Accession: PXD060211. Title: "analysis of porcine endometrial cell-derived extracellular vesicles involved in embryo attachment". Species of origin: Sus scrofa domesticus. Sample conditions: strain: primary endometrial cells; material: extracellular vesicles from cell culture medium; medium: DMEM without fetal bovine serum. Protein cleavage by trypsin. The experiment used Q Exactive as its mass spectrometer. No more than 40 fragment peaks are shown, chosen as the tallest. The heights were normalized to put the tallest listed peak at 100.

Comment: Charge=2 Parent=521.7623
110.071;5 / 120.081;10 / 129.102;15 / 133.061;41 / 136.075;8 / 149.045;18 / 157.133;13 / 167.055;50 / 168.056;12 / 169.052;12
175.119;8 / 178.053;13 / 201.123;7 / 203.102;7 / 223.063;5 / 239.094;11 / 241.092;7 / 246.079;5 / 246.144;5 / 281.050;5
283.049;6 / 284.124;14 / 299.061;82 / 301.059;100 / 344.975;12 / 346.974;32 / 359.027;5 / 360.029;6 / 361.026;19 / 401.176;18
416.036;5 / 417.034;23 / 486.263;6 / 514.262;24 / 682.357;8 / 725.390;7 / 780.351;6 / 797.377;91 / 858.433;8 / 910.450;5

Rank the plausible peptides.
RDELPADLN (99%)

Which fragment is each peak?
133.061: y1 | 246.144: y2 | 284.124: PAD internal | 401.176: b3 | 486.263: a4 | 514.262: b4 | 682.357: b6 | 780.351: b7-NH3 | 797.377: b7

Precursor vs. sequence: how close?
We calculate m/z 521.7618, so the error is +0.9 ppm.

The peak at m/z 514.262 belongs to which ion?
The peak at m/z 514.262 is b4: the first 4 residues (RDEL), charge 1+.

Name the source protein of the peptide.
Albumin (ALB, P08835), residues 318 to 326; number of other genes with the same peptide: 26.